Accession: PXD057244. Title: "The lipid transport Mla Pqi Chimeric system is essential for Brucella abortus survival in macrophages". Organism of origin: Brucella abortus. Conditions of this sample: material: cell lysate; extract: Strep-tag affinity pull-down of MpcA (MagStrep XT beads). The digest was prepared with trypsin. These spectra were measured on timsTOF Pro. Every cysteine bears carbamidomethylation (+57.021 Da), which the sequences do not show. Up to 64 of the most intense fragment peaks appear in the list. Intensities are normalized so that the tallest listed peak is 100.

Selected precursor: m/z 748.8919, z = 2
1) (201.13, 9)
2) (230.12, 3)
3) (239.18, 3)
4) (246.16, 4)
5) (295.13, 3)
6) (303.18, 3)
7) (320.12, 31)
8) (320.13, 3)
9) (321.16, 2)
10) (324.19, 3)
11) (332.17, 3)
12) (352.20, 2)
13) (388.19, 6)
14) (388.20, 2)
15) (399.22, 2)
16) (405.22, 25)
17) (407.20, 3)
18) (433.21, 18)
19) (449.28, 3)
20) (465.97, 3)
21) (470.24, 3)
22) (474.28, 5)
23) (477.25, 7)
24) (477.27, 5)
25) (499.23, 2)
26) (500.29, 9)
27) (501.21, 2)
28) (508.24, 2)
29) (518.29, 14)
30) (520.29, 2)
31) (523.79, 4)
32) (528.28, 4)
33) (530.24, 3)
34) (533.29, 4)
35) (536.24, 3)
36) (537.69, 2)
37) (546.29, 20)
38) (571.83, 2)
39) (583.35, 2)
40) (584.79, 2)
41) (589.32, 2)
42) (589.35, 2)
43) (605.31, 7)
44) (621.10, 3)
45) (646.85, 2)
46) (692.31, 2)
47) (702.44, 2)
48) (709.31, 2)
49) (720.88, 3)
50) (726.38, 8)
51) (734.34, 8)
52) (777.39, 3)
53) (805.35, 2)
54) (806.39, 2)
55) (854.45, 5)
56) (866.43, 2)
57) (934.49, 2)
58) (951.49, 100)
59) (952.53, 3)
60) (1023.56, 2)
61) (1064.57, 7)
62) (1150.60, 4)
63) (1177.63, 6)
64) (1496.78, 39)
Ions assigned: y5 (589.32); y6 +H (726.38); y7 +Q (854.45); y8 +P (951.49); y9 +L (1064.57); y11++ +DL (646.85); b3 +GFD (320.12); b4 +L (433.21); b5 +L (546.29); b10 (1150.60); y2-NH3 (201.13); y9-H2O++ (523.79); b5-H2O (528.28); a4 (405.22); a5 (518.29); precursor (1496.78); internal PQHLE (605.31); internal PQHLEE (734.34)
Best candidate: GFDLLPQHLEEAK (secure, 99%)
Modified residues: none
Chemical formula: C68H105N17O21
Error: +1.4 ppm
Intensity explained: 70%
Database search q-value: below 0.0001
Protein match: 3-hydroxyisobutyrate dehydrogenase (mmsB, Q57CI4)
Order not shown by the fragments: G1-F2, L9-E10, E11-K13